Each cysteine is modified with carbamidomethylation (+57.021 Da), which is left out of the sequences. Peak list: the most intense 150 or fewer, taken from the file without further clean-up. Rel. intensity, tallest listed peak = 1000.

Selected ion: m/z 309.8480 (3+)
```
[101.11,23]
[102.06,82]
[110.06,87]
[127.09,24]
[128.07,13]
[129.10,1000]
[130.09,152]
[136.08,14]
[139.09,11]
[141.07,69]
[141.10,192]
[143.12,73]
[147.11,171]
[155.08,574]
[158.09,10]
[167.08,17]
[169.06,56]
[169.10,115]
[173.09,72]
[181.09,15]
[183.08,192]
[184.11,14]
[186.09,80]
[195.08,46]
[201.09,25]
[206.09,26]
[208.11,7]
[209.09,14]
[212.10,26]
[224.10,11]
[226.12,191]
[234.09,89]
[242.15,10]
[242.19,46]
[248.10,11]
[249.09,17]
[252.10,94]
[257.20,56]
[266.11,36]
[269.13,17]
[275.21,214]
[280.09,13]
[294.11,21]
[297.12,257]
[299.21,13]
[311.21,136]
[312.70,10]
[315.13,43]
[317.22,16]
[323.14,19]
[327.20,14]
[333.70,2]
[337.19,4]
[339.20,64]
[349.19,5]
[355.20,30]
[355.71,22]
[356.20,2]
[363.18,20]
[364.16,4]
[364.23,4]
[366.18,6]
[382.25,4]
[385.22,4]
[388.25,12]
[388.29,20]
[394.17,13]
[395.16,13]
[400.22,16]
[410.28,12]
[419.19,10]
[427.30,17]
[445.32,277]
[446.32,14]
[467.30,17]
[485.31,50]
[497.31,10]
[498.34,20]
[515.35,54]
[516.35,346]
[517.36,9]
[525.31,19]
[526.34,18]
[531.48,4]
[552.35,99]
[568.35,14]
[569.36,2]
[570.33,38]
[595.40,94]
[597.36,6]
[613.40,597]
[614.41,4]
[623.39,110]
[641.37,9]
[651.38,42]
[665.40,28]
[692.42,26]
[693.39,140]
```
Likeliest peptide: EANPAGIKK (0.99)
Calculated mass: 926.5185 Da
Precursor mass error: +3.9 ppm
Matched intensity: 57%
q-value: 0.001
Protein match: Fructose-bisphosphate aldolase class 1 (fda, A0AA87NQC8)
Position in protein: 146-154
Neutral mass: 926.522 Da
Matched peaks:
y1	147.11
y2	275.21
y3	388.29
y4	445.32
y5	516.35
y6	613.40
y7++	364.23
b2	201.09
b3	315.13
y1-H2O	129.10
y1-NH3	130.09
y2-H2O	257.20
y4-H2O	427.30
y7-NH3++	355.71
b2-H2O	183.08
b3-H2O	297.12
b4-H2O	394.17
b4-NH3	395.16
a1	102.06
a2	173.09
internal-PAG	226.12
internal-AGI	242.15
internal-GIK	299.21
internal-PAGI	339.20
internal-PAGIK	467.30
imm(K)	101.11
y4 isotope	446.32
y5 isotope	517.36
y6 isotope	614.41

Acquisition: Sample conditions: organism: Treponema sp. T19; material: cell pellet. Digestion enzyme: trypsin. Instrument of acquisition: Q Exactive.